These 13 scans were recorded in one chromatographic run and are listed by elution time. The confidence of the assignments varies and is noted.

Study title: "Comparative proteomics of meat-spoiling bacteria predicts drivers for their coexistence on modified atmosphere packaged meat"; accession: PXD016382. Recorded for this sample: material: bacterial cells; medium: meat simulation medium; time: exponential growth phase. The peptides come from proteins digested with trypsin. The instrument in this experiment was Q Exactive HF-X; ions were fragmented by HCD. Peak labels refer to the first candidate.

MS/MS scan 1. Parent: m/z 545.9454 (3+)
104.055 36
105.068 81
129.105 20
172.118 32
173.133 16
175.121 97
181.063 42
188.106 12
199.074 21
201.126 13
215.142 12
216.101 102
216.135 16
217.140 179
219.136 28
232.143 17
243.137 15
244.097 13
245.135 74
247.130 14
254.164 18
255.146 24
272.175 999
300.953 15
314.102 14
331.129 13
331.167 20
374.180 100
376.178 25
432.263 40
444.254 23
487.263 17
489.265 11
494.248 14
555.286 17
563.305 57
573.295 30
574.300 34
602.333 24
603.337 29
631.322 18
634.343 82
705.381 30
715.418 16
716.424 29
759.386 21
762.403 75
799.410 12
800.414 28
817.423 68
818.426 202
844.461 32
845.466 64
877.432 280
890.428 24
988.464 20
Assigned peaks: -
Top candidate: none found

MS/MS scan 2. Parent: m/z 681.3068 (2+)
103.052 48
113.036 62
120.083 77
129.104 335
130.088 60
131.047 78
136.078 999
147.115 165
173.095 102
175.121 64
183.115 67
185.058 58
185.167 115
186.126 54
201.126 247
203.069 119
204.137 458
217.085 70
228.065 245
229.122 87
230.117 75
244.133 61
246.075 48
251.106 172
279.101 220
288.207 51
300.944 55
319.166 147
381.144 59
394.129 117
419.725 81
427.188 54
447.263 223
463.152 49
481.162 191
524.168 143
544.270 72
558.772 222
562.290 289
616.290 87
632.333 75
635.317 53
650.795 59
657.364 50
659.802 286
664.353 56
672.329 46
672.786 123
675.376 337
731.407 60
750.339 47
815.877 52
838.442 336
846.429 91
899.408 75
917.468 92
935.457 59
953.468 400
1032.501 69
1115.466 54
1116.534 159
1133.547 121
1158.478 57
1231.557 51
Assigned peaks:
| m/z | ion |
|---|---|
| 147.115 | y1 +K |
| 204.137 | y2 +G |
| 319.166 | y3 +D |
| 201.126 | b2 +LS |
| 1158.478 | b10 |
| 129.104 | y1-H2O |
| 130.088 | y1-NH3 |
| 186.126 | y2-H2O |
| 183.115 | b2-H2O |
| 136.078 | immonium Y |
Top candidate: LSM[Oxidation]YDKSSDDGK
Posterior probability: 0.65
Could also be: -

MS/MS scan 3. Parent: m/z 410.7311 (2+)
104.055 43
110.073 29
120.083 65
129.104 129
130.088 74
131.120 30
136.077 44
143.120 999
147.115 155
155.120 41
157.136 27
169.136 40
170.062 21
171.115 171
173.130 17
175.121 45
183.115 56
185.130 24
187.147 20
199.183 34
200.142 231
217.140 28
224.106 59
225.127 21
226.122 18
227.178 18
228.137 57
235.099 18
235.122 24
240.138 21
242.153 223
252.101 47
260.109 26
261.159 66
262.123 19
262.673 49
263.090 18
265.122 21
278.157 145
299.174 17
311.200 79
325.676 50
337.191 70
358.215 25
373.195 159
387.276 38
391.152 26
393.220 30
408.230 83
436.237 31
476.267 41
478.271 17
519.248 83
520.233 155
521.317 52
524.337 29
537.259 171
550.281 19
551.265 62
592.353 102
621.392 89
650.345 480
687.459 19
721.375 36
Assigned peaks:
| m/z | ion |
|---|---|
| 147.115 | y1 +K |
| 278.157 | y2 +M |
| 537.259 | y4 +QM |
| 650.345 | y5 +I |
| 325.676 | y5 2+ |
| 171.115 | b2 +GI |
| 129.104 | y1-H2O |
| 130.088 | y1-NH3 |
| 519.248 | y4-H2O |
| 520.233 | y4-NH3 |
| 143.120 | a2 |
| 199.183 | internal II-CO |
| 227.178 | internal II |
| 242.153 | internal IQ |
| 260.109 | internal QM |
| 263.090 | internal MM |
| 373.195 | internal IQM |
| 391.152 | internal QMM |
| 104.055 | immonium M |
Top candidate: GIIQMMK
Posterior probability: 0.55
Could also be: -

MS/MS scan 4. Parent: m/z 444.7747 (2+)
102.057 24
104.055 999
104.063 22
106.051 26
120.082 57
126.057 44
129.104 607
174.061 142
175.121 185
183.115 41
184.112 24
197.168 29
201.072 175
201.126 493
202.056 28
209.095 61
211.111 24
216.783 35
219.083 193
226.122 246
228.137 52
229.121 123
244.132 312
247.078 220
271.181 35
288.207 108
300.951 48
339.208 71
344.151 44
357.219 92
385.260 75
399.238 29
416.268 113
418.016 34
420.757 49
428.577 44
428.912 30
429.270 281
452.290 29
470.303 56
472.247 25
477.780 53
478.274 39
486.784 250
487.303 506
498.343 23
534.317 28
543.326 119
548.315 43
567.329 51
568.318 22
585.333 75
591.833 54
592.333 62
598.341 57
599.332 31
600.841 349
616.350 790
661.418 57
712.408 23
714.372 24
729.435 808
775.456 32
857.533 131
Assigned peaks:
| m/z | ion |
|---|---|
| 175.121 | y1 +R |
| 288.207 | y2 +L |
| 385.260 | y3 +P |
| 498.343 | y4 +L |
| 775.456 | y6 +NY |
| 228.137 | b2 +LN |
| 271.181 | y2-NH3 |
| 211.111 | b2-NH3 |
Top candidate: LNYLPLR
Posterior probability: 0.90
Could also be: -
Elemental formula: C42H69N11O10
Order not fixed by the main ion series: none

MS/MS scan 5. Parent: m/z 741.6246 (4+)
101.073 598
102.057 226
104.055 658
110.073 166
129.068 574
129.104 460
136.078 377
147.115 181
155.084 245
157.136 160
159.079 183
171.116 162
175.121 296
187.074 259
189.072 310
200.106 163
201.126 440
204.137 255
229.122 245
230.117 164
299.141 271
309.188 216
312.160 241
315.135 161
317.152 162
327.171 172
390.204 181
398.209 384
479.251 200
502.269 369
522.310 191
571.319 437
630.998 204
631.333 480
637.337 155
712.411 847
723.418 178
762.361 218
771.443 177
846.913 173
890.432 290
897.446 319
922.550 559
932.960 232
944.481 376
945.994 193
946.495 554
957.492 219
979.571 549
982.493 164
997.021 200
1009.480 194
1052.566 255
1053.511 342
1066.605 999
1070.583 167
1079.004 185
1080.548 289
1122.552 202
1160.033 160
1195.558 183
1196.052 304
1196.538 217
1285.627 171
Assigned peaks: -
Top candidate: unassigned

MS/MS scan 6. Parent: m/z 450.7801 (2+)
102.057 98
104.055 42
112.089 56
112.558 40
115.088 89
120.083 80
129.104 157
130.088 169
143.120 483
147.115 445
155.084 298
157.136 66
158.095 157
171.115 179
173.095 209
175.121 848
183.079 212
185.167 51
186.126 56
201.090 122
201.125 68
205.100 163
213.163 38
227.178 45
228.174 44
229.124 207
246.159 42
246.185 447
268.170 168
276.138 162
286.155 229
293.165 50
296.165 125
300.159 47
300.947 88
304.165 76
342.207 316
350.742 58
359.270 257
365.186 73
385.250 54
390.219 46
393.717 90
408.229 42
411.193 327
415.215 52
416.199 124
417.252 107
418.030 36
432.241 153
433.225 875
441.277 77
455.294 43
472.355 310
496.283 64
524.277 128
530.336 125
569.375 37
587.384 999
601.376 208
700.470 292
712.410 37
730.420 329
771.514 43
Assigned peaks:
| m/z | ion |
|---|---|
| 147.115 | y1 +K |
| 246.185 | y2 +V |
| 359.270 | y3 +I |
| 472.355 | y4 +L |
| 587.384 | y5 +D |
| 700.470 | y6 +I |
| 350.742 | y6 2+ |
| 771.514 | y7 +A |
| 201.090 | b2 +EA |
| 129.104 | y1-H2O |
| 130.088 | y1-NH3 |
| 228.174 | y2-H2O |
| 569.375 | y5-H2O |
| 183.079 | b2-H2O |
| 296.165 | b3-H2O |
| 411.193 | b4-H2O |
| 524.277 | b5-H2O |
| 102.057 | a1 |
| 173.095 | a2 |
| 342.207 | internal IDL |
| 441.277 | internal DLIV |
| 455.294 | internal IDLI |
Top candidate: EAIDLIVK
Posterior probability: 0.98
Could also be: -
Elemental formula: C41H73N9O13
Order not fixed by the main ion series: none
Looks chimeric with: GIEALIER/2 at m/z 450.77, with b2 171.115, y1 175.121, b3 300.159, y2 304.165, y3 417.252, y4 530.336, y5 601.376, y6 730.420

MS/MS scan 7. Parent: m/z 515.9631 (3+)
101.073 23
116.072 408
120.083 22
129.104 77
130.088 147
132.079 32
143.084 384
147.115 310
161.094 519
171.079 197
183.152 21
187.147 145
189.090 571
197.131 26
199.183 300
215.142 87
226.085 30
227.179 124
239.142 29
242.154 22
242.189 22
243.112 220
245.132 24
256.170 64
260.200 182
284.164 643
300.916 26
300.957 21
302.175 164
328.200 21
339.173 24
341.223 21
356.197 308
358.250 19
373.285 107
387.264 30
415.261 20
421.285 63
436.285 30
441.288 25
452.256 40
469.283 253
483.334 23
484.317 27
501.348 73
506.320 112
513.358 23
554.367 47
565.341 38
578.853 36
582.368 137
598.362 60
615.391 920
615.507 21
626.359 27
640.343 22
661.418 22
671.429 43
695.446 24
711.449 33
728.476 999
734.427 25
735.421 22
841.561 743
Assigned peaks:
| m/z | ion |
|---|---|
| 147.115 | y1 +K |
| 513.358 | y4 +PLR |
| 671.429 | y6 +SA |
| 578.853 | y11 2+ |
| 243.112 | b2 +NQ |
| 129.104 | y1-H2O |
| 130.088 | y1-NH3 |
| 226.085 | b2-NH3 |
| 101.073 | immonium Q |
| 120.083 | immonium F |
Top candidate: NQFPFAGISAPLRK
Posterior probability: 0.50
Could also be: -
Looks chimeric with: STLINQIIK/2 at m/z 515.33, with b2 189.090, y2 260.200, b3 302.175, y3 373.285, b4 415.261, y4 501.348, y5 615.391, y6 728.476, y7 841.561

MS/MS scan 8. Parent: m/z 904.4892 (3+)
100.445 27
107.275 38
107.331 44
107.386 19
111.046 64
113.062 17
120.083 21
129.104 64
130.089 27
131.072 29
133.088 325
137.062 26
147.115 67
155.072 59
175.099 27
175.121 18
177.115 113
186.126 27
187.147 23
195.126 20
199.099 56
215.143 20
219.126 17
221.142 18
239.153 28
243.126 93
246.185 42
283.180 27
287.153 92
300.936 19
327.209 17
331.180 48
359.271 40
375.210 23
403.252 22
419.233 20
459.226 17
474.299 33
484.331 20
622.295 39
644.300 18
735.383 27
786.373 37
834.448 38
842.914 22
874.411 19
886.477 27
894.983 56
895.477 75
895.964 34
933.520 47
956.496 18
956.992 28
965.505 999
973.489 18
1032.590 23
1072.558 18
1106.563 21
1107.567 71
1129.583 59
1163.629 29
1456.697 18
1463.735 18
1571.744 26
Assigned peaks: -
Top candidate: unidentified

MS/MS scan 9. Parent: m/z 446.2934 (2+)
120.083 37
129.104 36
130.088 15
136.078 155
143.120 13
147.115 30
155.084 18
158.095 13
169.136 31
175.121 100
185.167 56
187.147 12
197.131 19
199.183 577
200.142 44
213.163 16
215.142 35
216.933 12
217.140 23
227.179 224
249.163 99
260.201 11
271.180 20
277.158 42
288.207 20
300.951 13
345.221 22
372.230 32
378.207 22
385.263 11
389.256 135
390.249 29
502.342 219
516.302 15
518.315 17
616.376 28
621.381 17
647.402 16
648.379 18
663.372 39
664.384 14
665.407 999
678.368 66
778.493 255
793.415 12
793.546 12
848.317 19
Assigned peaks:
| m/z | ion |
|---|---|
| 175.121 | y1 +R |
| 288.207 | y2 +L |
| 389.256 | y3 +T |
| 502.342 | y4 +L |
| 665.407 | y5 +Y |
| 778.493 | y6 +L |
| 227.179 | b2 +IL |
| 158.095 | y1-NH3 |
| 271.180 | y2-NH3 |
| 647.402 | y5-H2O |
| 648.379 | y5-NH3 |
| 372.230 | b3-H2O |
| 199.183 | a2 |
| 187.147 | internal LT-CO |
| 197.131 | internal LT-H2O |
| 215.142 | internal LT |
| 249.163 | internal LY-CO |
| 277.158 | internal LY |
| 378.207 | internal YLT |
| 136.078 | immonium Y |
Top candidate: ILYLTLR
Posterior probability: 0.75
Could also be: LLYITLR, 0.20
I/L variants: identical fragment masses.

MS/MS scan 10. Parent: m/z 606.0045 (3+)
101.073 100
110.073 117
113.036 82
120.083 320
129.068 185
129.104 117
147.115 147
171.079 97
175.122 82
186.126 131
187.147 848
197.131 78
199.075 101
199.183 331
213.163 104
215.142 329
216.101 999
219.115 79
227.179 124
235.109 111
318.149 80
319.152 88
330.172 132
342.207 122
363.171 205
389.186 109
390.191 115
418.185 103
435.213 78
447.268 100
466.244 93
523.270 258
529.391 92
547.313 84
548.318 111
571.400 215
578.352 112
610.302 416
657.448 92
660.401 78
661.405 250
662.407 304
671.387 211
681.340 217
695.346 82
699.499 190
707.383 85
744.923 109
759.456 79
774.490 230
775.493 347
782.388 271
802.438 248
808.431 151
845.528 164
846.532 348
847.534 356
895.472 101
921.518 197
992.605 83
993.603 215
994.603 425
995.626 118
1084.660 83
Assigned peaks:
| m/z | ion |
|---|---|
| 175.122 | y1 +R |
| 466.244 | y4 +GSF |
| 523.270 | y5 +G |
| 610.302 | y6 +S |
| 681.340 | y7 +A |
| 782.388 | y8 +T |
| 895.472 | y9 +I |
| 215.142 | b2 +LT |
| 695.346 | b6 |
| 808.431 | b7 +L |
| 921.518 | b8 +L |
| 197.131 | b2-H2O |
| 187.147 | a2 |
| 216.101 | internal ASG |
| 330.172 | internal TEV |
| 110.073 | immonium H |
| 120.083 | immonium F |
Top candidate: LTEVDHLLITASGGSFR
Posterior probability: 0.90
Could also be: -
Elemental formula: C80H130N22O26
Species: Carnobacterium divergens
Order not fixed by the main ion series: L1-T2, E3-H6, G14-F16

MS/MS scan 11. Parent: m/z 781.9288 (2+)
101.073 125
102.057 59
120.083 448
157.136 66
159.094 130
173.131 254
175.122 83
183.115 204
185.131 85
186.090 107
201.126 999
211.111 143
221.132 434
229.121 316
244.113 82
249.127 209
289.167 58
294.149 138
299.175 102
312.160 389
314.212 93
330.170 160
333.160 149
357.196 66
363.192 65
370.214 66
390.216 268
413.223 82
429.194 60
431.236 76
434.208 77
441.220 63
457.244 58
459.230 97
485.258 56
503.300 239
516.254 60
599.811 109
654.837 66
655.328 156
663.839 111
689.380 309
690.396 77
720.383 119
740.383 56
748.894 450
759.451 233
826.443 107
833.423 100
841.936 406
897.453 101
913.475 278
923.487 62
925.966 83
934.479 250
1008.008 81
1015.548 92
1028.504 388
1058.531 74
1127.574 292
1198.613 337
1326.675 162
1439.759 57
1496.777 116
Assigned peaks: -
Top candidate: no peptide assigned

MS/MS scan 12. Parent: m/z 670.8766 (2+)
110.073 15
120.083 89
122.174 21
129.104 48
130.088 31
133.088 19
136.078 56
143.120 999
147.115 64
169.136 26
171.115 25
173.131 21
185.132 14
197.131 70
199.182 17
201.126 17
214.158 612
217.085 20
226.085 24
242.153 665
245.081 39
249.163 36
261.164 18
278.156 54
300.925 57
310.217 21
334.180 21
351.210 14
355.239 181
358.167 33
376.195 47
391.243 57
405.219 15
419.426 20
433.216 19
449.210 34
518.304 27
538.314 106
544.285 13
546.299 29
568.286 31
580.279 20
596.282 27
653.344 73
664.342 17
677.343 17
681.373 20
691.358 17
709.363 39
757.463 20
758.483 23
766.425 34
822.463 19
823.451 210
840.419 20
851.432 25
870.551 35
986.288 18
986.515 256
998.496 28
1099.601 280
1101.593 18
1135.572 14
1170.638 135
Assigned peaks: -
Top candidate: no confident match

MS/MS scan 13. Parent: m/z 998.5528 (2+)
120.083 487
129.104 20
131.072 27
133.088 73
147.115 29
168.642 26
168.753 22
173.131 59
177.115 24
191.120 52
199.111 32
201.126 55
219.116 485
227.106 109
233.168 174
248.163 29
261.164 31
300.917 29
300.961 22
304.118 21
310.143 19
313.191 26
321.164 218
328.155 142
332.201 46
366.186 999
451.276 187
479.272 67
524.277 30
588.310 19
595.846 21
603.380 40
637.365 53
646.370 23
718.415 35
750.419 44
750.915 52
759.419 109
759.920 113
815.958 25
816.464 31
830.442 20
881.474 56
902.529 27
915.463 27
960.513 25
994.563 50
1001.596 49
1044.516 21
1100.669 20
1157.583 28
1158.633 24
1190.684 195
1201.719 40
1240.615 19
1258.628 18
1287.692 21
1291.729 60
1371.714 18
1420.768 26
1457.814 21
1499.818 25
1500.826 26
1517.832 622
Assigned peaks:
| m/z | ion |
|---|---|
| 147.115 | y1 +K |
| 603.380 | y5 |
| 718.415 | y6 +D |
| 881.474 | y7 +Y |
| 994.563 | y8 +L |
| 1190.684 | y10 +PV |
| 595.846 | y10 2+ |
| 1291.729 | y11 +T |
| 646.370 | y11 2+ |
| 1420.768 | y12 +E |
| 1517.832 | y13 +P |
| 759.419 | y13 2+ |
| 815.958 | y14 2+ +I |
| 219.116 | b2 +FA |
| 366.186 | b3 +F |
| 479.272 | b4 +I |
| 129.104 | y1-H2O |
| 637.365 | y11-H2O 2+ |
| 1499.818 | y13-H2O |
| 750.419 | y13-H2O 2+ |
| 191.120 | a2 |
| 451.276 | a4 |
| 199.111 | internal TP |
| 227.106 | internal PE |
| 233.168 | internal FI-CO |
| 261.164 | internal FI |
| 310.143 | internal PET-H2O |
| 328.155 | internal PET |
| 332.201 | internal AFI |
| 524.277 | internal PETPV |
| 588.310 | internal PVLYD |
| 120.083 | immonium F |
| 750.915 | y13-H2O 2+ 13C |
| 759.920 | y13 2+ 13C |
| 816.464 | y14 2+ 13C |
| 1500.826 | y13-H2O 13C |
Top candidate: FAFIPETPVLYDELTLK
Posterior probability: 0.99
Could also be: -
Elemental formula: C97H146N18O27
Order not fixed by the main ion series: F1-A2, P8-V9, E13-L16
Looks chimeric with: SISTDYQTVVDIETALIK/2 at m/z 998.54, with b2 201.126, y8 902.529, y9 1001.596, y10 1100.669, y11 1201.719